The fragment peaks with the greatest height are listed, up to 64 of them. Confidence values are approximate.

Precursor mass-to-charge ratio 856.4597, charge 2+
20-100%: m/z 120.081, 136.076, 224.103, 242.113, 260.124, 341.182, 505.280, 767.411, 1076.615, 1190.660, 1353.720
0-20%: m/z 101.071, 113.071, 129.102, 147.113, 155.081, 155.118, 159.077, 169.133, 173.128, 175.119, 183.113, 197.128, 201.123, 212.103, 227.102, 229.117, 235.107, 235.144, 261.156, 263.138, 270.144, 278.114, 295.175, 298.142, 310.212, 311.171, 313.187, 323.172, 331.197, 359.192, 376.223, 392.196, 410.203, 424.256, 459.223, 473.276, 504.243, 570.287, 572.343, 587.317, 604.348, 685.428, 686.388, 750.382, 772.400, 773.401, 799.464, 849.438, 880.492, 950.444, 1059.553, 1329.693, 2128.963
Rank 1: ASTVYNPVIYVLMNK
Probability correct: 0.99
Elemental formula: C79H126N18O22S
Theoretical neutral mass: 1710.9015 Da
Mass error: +2.0 ppm
Explained intensity: 76%
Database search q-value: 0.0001
From protein: Opsin-1, short-wave-sensitive 2 (opn1sw2, Q9W6A8)
Position in protein: 304-318
Residues the ladder does not order: A1-S2, P7-V8
Fragment assignments: 1076.615 y(9) | 242.113 b(3)-H2O | 1190.660 y(10) | 1353.720 y(11) | 341.182 b(4)-H2O | 136.076 immonium Y | 767.411 y(6) | 505.280 y(4) | 260.124 b(3) | 261.156 y(2) | 572.343 int. PVIYV | 129.102 y(1)-H2O | 880.492 y(7) | 173.128 int. TV-CO | 392.196 y(3) | 310.212 int. PVI | 197.128 int. PV | 201.123 int. TV | 169.133 int. PV-CO | 359.192 b(4) | 604.348 y(5) | 278.114 int. YN | 473.276 int. PVIY | 331.197 a(4) | 685.428 int. PVIYVL | 263.138 int. VY | 147.113 y(1) | 587.317 y(5)-NH3 | 311.171 int. NPV | 376.223 int. VIY | 424.256 int. NPVI | 183.113 int. TV-H2O | 750.382 y(6)-NH3 | 159.077 b(2) | 235.144 int. VY-CO | 504.243 b(5)-H2O | 212.103 int. NP

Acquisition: The biological material was derived from Danio rerio. The sample: material: larval heads. enzyme=trypsin. Source instrument: Q Exactive. Fragment peaks have been charge-reduced to 1+ wherever their charge could be determined.